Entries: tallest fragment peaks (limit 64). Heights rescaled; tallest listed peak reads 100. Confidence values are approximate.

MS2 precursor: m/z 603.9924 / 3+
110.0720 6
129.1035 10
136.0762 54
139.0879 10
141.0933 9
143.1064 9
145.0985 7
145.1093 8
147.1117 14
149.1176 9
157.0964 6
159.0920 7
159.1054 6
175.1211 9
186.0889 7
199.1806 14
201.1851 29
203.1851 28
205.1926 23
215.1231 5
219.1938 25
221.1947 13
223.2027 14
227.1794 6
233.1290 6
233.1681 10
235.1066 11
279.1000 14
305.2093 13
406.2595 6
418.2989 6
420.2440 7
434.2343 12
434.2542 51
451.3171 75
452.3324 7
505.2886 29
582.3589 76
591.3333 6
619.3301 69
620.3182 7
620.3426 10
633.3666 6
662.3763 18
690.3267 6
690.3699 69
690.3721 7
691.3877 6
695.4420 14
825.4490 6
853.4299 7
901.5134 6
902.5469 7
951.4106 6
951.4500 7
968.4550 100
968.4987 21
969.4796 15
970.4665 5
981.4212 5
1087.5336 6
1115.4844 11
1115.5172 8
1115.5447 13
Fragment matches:
| m/z | ion |
|---|---|
| 968.4550 | b6 |
| 582.3589 | y2 |
| 451.3171 | y1 |
| 619.3301 | b3 |
| 136.0762 | Imm-Y |
| 434.2542 | b1 |
| 505.2886 | b2 |
| 662.3763 | a4 |
| 695.4420 | y3 |
| 1115.5447 | b7 |
| 305.2093 | cleaved tag |
| 235.1066 | AY internal |
| 853.4299 | b5 |
| 690.3721 | b4 |
| 186.0889 | AN internal |
| 951.4500 | b6-NH3 |
| 591.3333 | a3 |
| 1087.5336 | a7 |
| 406.2595 | a1 |
Candidates:
1. [+304.2054]-EANAYDFIMK[+304.2054] [near certain]
Elemental formula: C68[13C]14H128N18[15N]2O23S; Error: -2.1 ppm; Bonds covered: 9 of 9; Precursor neutral mass: 1808.955 Da

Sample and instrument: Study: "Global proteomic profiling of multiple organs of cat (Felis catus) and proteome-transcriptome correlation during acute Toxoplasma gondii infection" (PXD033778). organism=Felis catus. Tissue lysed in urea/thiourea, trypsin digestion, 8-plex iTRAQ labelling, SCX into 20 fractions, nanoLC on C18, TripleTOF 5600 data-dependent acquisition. Digestion protease: trypsin. The mass spectrometer used for acquisition was TripleTOF 5600.